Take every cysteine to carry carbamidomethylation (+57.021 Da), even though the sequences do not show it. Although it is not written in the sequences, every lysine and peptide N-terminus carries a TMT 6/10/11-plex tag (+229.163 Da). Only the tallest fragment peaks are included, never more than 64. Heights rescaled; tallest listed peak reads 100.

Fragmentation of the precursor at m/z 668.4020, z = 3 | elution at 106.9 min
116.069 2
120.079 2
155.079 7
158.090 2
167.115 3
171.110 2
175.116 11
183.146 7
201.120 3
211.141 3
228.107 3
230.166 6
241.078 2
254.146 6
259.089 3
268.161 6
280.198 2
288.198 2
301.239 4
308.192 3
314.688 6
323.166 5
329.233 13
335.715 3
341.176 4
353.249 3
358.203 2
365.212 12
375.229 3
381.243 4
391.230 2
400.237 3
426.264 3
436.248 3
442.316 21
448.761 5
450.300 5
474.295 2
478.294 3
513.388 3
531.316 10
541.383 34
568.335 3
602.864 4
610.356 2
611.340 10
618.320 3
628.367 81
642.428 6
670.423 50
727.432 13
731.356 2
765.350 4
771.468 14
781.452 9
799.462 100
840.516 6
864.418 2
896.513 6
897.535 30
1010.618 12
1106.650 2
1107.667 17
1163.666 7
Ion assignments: 155.079 (int. PG); 158.090 (y1-17); 171.110 (int. LG); 175.116 (y1); 183.146 (int. PL-28); 201.120 (int. SI); 211.141 (int. PL); 230.166 (intact tag); 241.078 (int. EE-18); 254.146 (int. VPG); 259.089 (int. EE); 268.161 (int. PLG); 288.198 (y2); 301.239 (a1); 308.192 (int. PPL); 314.688 (y6^2); 329.233 (b1); 341.176 (int. PGVS); 358.203 (y3-17); 365.212 (int. PPLG); 375.229 (y3); 381.243 (int. PLGL); 442.316 (b2); 474.295 (y4); 478.294 (int. PPLGL); 513.388 (a3); 531.316 (y5); 541.383 (b3); 602.864 (y12^2); 610.356 (y6-18); 611.340 (y6-17); 628.367 (y6); 642.428 (a4); 670.423 (b4); 727.432 (y7); 771.468 (a5); 799.462 (b5); 840.516 (y8); 896.513 (b6); 897.535 (y9); 1010.618 (y10); 1106.650 (b8); 1107.667 (y11); 1163.666 (b9)
Proposed sequence: VLVEEPPLGLVPGVSIR
Est. probability: 99%
Modified residues: only the fixed ones | Chemical formula: C90[13C]4H160N21[15N]O25 | Theoretical neutral mass: 2002.2030 Da | Order not shown by the fragments: none
Probably mixed in: TASEM(+15.99)VLADDNFSTIVAAVEEGR (4+), giving 618.320 (b4); 731.356 (y7); 765.350 (b5); 864.418 (b6)

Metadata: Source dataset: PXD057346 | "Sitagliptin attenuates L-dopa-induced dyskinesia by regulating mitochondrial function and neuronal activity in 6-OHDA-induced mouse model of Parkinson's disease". Species of origin: Mus musculus. Recorded for this sample: run type: fraction series; material: striatum; mixed conditions: vehicle + L-dopa and sitagliptin + L-dopa; fraction: fraction 11. The digesting enzyme was trypsin. Fragment spectra were generated by HCD and measured on Orbitrap Exploris 240.